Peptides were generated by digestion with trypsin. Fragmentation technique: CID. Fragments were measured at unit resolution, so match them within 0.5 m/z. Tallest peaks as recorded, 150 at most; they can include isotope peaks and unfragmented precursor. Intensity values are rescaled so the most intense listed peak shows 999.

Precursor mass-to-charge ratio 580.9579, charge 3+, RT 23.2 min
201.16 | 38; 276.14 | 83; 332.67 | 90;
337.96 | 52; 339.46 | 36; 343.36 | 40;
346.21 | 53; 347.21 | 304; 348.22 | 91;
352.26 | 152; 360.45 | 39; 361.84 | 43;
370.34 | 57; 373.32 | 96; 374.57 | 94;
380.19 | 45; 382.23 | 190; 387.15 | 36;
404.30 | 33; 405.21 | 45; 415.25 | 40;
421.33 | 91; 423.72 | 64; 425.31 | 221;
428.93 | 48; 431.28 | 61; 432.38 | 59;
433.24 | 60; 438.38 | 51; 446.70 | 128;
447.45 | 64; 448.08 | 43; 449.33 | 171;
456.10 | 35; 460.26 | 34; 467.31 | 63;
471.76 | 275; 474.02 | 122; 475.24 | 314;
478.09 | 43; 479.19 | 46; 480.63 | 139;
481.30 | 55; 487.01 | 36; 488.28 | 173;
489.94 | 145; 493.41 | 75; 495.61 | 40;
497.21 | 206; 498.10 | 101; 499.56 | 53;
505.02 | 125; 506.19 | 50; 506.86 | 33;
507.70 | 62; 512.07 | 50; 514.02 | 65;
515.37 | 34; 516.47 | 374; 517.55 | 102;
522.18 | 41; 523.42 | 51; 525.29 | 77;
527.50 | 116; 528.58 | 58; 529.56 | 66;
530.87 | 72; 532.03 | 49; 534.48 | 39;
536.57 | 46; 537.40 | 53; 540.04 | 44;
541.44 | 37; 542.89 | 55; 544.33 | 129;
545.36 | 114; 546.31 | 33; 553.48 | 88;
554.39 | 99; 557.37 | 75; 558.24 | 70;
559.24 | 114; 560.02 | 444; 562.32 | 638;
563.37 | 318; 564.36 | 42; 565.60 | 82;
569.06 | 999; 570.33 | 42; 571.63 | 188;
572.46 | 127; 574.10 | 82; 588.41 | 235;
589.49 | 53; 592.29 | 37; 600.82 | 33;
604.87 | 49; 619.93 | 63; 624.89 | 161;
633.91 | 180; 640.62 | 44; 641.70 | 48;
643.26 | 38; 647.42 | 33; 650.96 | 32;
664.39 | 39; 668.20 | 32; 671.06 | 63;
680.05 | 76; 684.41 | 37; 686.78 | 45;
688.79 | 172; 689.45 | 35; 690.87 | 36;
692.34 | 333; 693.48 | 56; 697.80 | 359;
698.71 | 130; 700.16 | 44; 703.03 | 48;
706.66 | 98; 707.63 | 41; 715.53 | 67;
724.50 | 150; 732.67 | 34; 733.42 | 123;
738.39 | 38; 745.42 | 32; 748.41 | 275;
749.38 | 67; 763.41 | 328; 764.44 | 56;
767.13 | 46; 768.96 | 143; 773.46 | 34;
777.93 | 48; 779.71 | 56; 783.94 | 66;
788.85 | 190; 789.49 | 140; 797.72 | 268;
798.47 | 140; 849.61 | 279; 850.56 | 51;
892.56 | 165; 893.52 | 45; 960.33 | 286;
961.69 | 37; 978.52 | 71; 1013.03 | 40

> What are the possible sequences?
SVRTTFAETC(cam)LQAEK
Assignment confidence: 0.99
Alternatives: none in contention

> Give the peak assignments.
276.14: y2, 347.21: y3, 373.32: b7-H2O^2, 382.23: b7^2, 425.31: y7^2, 446.70: b8^2, 475.24: y4, 488.28: b9-H2O^2, 489.94: y8^2, 497.21: b9^2, 588.41: y5, 589.49: y5 iso1, 624.89: b11-H2O^2, 633.91: b11^2, 692.34: b6, 693.48: b6 iso1, 697.80: b12^2, 724.50: b13-H2O^2, 733.42: b13^2, 748.41: y6, 749.38: y6 iso1, 763.41: b7, 764.44: b7 iso1, 788.85: b14-H2O^2, 892.56: b8, 893.52: b8 iso1, 978.52: y8

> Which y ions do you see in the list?
y2, y3, y4, y5, y6, y7 and y8.

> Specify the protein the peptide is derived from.
Phosphoserine phosphatase (serB, P94512), residues 18 to 32.